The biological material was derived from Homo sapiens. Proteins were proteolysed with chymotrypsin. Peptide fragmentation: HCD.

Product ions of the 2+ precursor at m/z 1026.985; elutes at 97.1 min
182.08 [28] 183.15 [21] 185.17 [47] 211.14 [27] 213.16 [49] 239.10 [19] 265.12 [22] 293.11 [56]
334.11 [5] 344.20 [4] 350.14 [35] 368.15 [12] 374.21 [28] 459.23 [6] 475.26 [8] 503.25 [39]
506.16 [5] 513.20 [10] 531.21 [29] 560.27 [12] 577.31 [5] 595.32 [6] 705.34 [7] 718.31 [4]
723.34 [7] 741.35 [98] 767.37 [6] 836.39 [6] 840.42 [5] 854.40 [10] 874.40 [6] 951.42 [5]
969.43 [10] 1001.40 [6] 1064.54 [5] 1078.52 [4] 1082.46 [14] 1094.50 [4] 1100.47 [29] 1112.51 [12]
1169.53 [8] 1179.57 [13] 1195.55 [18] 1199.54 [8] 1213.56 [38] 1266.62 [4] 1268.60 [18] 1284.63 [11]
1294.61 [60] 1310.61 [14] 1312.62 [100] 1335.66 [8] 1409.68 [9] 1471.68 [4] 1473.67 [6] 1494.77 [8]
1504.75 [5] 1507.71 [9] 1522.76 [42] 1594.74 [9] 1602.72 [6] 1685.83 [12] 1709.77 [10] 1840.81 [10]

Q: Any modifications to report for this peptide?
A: No, nothing to report.

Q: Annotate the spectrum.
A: 182.08 y1, 183.15 int(PI-CO), 185.17 a2, 211.14 int(PI), 213.16 b2, 239.10 y2, 265.12 int(YE-CO), 293.11 int(YE), 334.11 int(MDS), 344.20 b3, 350.14 y3-H2O, 368.15 y3, 374.21 int(PIY), 459.23 b4, 503.25 int(PIYE), 513.20 y4-H2O, 531.21 y4, 560.27 int(PIYEG), 705.34 b14²⁺, 718.31 b7, 723.34 y6-H2O, 741.35 y6, 840.42 y7, 874.40 b9, 1078.52 y9, 1094.50 b11-H2O, 1112.51 b11, 1179.57 y10, 1195.55 b12-H2O, 1213.56 b12, 1284.63 a13, 1294.61 b13-H2O, 1312.62 b13, 1335.66 y12, 1409.68 b14, 1494.77 a15, 1504.75 b15-H2O, 1507.71 y14, 1522.76 b15, 1594.74 y15, 1685.83 b16, 1709.77 y16, 1840.81 y17

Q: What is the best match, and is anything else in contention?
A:
1) IVMDSGDGVTHTVPIYEGY - 99%

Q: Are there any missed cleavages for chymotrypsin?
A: 1: after Y16.

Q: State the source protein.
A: Actin, cytoplasmic 2 (ACTG1, P63261), residues 151 to 169 (other genes whose proteins hold it: 1).

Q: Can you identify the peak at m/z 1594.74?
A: m/z 1594.74 represents y15, namely the last 15 residues (SGDGVTHTVPIYEGY), charge 1+.